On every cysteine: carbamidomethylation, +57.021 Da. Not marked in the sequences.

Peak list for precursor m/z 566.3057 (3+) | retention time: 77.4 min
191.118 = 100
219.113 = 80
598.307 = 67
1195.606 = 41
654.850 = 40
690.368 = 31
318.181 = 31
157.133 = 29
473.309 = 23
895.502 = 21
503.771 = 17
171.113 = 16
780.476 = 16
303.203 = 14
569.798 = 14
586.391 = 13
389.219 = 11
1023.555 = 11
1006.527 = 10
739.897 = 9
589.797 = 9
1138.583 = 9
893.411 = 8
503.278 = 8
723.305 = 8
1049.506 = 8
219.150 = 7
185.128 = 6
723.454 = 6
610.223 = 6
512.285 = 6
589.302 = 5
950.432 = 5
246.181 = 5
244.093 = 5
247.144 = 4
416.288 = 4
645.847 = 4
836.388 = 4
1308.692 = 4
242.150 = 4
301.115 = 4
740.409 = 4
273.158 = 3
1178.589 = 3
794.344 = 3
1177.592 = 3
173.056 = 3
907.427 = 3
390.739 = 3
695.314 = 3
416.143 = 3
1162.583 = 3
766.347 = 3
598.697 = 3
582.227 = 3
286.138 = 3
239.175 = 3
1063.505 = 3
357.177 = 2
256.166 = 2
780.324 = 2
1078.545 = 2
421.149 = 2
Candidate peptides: {"AFVAIGDQDGHIGLGVK": "99%"}
Modifications: none; Chemical formula: C76H121N21O23; Backbone bonds with an ion: 14 of 16; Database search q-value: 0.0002
What each peak is:
246.18: y2
303.20: y3
416.29: y4
473.31: y5
586.39: y6
723.45: y7
780.48: y8
390.74: y8^2
895.50: y9
1023.56: y10
512.29: y10^2
1138.58: y11
569.80: y11^2
1195.61: y12
598.31: y12^2
1308.69: y13
654.85: y13^2
690.37: y14^2
739.90: y15^2
219.11: b2
318.18: b3
389.22: b4
1006.53: y10-NH3
503.28: y10-H2O^2
503.77: y10-NH3^2
1177.59: y12-H2O
1178.59: y12-NH3
589.30: y12-H2O^2
589.80: y12-NH3^2
645.85: y13-H2O^2
191.12: a2
157.13: internal AI-CO
171.11: internal VA
173.06: internal GD
185.13: internal AI
219.15: internal FV-CO
242.15: internal AIG
244.09: internal DQ
247.14: internal FV
286.14: internal IGD
301.12: internal GDQ
357.18: internal AIGD
416.14: internal GDQD

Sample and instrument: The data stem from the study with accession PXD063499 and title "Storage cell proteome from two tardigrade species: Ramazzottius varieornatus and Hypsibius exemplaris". Organisms in this study: Ramazzottius varieornatus and Hypsibius exemplaris. The sample: material: storage cells; treatment: starved 48 h. Peptides were generated by digestion with trypsin. The spectra come from Orbitrap Exploris 480, and fragmentation was by HCD.